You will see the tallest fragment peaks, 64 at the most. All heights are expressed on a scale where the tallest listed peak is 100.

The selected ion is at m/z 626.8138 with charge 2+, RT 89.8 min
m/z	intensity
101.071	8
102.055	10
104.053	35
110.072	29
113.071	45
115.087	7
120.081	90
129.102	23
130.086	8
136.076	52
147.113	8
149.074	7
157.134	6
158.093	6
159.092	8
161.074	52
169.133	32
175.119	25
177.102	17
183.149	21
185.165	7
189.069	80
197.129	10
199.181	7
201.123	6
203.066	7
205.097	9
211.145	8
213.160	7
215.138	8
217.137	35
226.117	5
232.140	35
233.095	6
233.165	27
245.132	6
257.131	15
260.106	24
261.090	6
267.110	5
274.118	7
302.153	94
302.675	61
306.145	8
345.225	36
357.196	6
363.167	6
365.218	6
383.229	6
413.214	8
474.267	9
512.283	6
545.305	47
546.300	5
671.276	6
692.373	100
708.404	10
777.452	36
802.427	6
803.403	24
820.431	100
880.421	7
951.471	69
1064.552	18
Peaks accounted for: 175.119 is y1 +R | 232.140 is y2 +G | 345.225 is y3 +I | 474.267 is y4 +E | 545.305 is y5 +A | 692.373 is y6 +F | 820.431 is y7 +Q | 951.471 is y8 +M | 1064.552 is y9 +L | 189.069 is b2 +GM | 302.153 is b3 +L | 158.093 is y1-NH3 | 802.427 is y7-H2O | 803.403 is y7-NH3 | 161.074 is a2 | 217.137 is int. ML-CO | 245.132 is int. ML | 260.106 is int. MQ | 101.071 is imm Q | 102.055 is imm E | 104.053 is imm M | 120.081 is imm F
ID: GMLMQFAEIGR
Match confidence: 0.99
PTMs: none
Formula: C54H89N15O15S2
Precursor error: +2.1 ppm
Intensity explained: 61%
Observed mass: 1251.613 Da

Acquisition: Experimental condition: organism: mouse gut metagenome; material: faeces. enzyme=trypsin. Acquisition details: instrument Q Exactive HF, fragmentation HCD.